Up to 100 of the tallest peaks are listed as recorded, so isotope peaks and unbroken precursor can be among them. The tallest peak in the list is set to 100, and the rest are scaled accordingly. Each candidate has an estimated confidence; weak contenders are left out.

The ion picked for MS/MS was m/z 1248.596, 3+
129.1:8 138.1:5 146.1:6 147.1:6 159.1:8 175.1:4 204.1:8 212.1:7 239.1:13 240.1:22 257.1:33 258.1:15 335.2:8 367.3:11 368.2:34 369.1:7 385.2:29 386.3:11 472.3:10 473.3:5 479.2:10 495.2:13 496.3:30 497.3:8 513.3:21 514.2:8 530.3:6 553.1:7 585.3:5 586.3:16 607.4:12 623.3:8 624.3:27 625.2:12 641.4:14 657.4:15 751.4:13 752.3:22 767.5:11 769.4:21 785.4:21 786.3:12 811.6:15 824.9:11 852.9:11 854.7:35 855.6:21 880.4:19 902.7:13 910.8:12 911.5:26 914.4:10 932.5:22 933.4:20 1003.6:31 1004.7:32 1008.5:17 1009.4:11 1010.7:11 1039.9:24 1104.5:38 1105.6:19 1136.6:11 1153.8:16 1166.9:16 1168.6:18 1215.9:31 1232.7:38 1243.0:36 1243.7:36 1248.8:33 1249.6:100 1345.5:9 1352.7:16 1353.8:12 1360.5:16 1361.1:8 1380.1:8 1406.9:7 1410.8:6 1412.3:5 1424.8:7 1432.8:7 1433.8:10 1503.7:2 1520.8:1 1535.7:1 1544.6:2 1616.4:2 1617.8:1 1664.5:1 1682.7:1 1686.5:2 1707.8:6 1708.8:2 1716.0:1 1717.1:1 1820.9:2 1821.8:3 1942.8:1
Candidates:
* QQQQQQQQQQQQEAWLSSTSLQTAFQANHSTK (99%)
Formula: C156H243N51O57
Cleavages seen: 21 of 31
Protein match: GRB10-interacting GYF protein 1 (Gigyf1, Q99MR1)
Precursor neutral mass: 3742.766 Da
Residues the ladder does not order: Q9-E13, A14-W15, S17-T19, S30-T31
Peak annotations: 147.1 = y1 | 159.1 = W immonium | 239.1 = b2-H2O | 257.1 = b2 | 335.2 = y3 | 367.3 = b3-H2O | 385.2 = b3 | 472.3 = y4 | 495.2 = b4-H2O | 513.3 = b4 | 514.2 = b4 13C | 553.1 = y10(2+) | 586.3 = y5 | 623.3 = b5-H2O | 641.4 = b5 | 657.4 = y6 | 751.4 = b6-H2O | 767.5 = y14(2+) or y7-H2O | 769.4 = b6 | 785.4 = y7 | 786.3 = y7 13C | 854.7 = y16(2+) | 910.8 = y17(2+) | 914.4 = y8-H2O | 932.5 = y8 | 1003.6 = y9 | 1039.9 = y19(2+) | 1104.5 = y10 | 1105.6 = y10 13C | 1136.6 = b9-NH3 | 1232.7 = y11 | 1243.0 = precursor-H2O(3+) | 1345.5 = y12 | 1360.5 = y24(2+) | 1406.9 = b24(2+) | 1432.8 = y13 | 1520.8 = b12-NH3 | 1544.6 = b26(2+) | 1616.4 = y28(2+) | 1707.8 = y16 | 1708.8 = y16 13C | 1820.9 = y17

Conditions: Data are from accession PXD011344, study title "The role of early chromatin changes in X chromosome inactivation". In terms of species, the sample is from Mus musculus. The sample: strain: TX1072 female embryonic stem cell line or derived clone; material: embryonic stem cell nuclear extract; extract: anti-FLAG immunoprecipitation, on-bead digest. Cleaved with trypsin. Precursors were fragmented using HCD; instrument: Orbitrap Fusion. Fragment m/z values are accurate only to about 0.5.